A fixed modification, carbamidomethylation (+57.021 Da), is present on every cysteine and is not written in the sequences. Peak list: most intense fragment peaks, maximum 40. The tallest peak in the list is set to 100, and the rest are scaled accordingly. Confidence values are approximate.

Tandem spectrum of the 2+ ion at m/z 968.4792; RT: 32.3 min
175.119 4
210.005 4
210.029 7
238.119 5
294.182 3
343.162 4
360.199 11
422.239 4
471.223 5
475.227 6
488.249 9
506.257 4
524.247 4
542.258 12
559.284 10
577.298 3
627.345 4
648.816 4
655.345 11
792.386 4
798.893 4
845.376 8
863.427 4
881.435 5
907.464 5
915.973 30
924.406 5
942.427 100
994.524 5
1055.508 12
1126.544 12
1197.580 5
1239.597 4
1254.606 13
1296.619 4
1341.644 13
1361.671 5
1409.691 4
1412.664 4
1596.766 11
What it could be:
* EPLPSASGAALPPASDDQGR	99%
Molecular formula: C81H130N24O31
Theoretical neutral mass: 1934.9334 Da
Intensity explained: 65%
Bonds covered: 12 of 19
Precursor neutral mass: 1934.944 Da
Order not shown by the fragments: E1-L3, P4-S5, P13-D16, Q18-G19
Peak annotations: y9 (942.427), y13 (1254.606), y14 (1341.644), y10 (1055.508), y11 (1126.544), y3 (360.199), y17 (1596.766), y8 (845.376), y4 (475.227), y9-H2O (924.406), b11 (994.524), internal-PSASGA (471.223), y12 (1197.580), b10 (881.435), b9-H2O (792.386), b5-H2O (506.257), y15 (1412.664), b10-H2O (863.427), y17++ (798.893), y1 (175.119), internal-PSAS (343.162), b6-H2O (577.298)

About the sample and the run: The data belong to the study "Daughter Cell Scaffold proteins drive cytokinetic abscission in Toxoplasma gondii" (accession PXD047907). The material is from Toxoplasma gondii GT1. Recorded for this sample: material: tachyzoites. Digestion enzyme: trypsin. The spectra were recorded on Q Exactive.